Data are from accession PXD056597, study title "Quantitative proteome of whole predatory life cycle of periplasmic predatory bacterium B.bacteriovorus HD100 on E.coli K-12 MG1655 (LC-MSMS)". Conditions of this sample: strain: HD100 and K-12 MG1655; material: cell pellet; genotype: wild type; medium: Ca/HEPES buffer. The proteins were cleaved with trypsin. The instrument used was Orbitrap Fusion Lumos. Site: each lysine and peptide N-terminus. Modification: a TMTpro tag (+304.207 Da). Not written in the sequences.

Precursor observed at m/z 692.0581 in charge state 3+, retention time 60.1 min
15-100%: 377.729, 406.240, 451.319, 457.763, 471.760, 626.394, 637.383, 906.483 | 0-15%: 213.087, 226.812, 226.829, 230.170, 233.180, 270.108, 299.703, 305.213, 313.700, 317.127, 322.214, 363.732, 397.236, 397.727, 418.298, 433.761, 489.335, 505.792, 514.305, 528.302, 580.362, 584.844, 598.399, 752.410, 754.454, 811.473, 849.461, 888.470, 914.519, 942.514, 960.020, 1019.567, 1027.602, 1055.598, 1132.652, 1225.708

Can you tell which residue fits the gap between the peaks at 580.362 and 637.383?
They sit 57.021 apart, and that matches glycine (G) (residue mass 57.021).

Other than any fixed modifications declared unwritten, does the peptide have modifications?
Modifications to report: none.

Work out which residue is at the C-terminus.
The residue is lysine (K).

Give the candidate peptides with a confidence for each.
{"LAHQGMILGPDGEK": "almost certain"}

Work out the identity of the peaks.
213.09 -> int(PD) | 270.11 -> int(GPD) | 305.21 -> intact tag | 313.70 -> b3^2 | 317.13 -> int(QGM) | 377.73 -> b4^2 | 397.24 -> b5-H2O^2 | 397.73 -> b5-NH3^2 | 406.24 -> b5^2 | 418.30 -> b1 | 451.32 -> y1 | 471.76 -> b6^2 | 489.34 -> b2 | 528.30 -> b7^2 | 580.36 -> y2 | 584.84 -> b8^2 | 598.40 -> a3 | 626.39 -> b3 | 637.38 -> y3 | 752.41 -> y4 | 754.45 -> b4 | 811.47 -> b5 | 849.46 -> y5 | 888.47 -> y6-H2O | 906.48 -> y6 | 914.52 -> a6 | 942.51 -> b6 | 1019.57 -> y7 | 1027.60 -> a7 | 1055.60 -> b7 | 1132.65 -> y8 | 1225.71 -> b9

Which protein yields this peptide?
Leucine--tRNA ligase (leuS, Q6MQU3), residues 556 to 569.